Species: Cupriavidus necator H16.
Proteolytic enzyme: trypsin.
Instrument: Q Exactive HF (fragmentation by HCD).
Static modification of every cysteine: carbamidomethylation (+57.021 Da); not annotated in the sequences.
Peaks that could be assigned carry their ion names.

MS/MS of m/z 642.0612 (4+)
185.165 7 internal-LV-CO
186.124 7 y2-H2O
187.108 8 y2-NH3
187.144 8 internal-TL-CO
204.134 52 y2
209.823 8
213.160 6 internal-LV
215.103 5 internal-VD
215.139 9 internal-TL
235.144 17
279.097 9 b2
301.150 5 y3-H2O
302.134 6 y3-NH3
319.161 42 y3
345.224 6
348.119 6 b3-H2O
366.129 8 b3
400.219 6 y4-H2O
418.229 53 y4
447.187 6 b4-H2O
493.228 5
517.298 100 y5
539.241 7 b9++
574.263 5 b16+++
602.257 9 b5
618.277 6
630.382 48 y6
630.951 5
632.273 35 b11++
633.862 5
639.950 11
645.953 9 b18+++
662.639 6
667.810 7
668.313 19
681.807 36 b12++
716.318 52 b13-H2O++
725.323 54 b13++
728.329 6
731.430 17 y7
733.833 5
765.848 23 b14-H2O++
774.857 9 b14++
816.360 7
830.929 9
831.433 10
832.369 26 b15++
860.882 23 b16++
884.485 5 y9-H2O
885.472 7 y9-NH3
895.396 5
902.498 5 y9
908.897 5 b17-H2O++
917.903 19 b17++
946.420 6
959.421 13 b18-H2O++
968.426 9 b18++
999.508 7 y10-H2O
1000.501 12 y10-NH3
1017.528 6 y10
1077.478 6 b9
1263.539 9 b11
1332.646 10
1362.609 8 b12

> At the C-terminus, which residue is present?
K, that is, lysine.

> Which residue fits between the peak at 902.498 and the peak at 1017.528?
With a residue mass of 115.027, aspartate (D) matches the gap of 115.030.

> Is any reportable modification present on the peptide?
Yes, list deamidation on N22.

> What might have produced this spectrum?
YDSVHGRFDGEVSVDGNTLVVN[+0.9840]GK
Confidence: confident, 99%

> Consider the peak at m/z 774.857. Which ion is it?
The identity of the m/z 774.857 peak is b14++: the first 14 residues (YDSVHGRFDGEVSV), charge 2+.

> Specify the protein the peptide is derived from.
Glyceraldehyde-3-phosphate dehydrogenase (gapA, Q0K700), residues 48 to 71.

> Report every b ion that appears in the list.
b2, b3, b5, b9, b11, b12, b13, b14, b15, b16, b17 and b18.

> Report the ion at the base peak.
The peak at m/z 517.298 is assigned to y5, which represents the last 5 residues (VVNGK), charge 1+.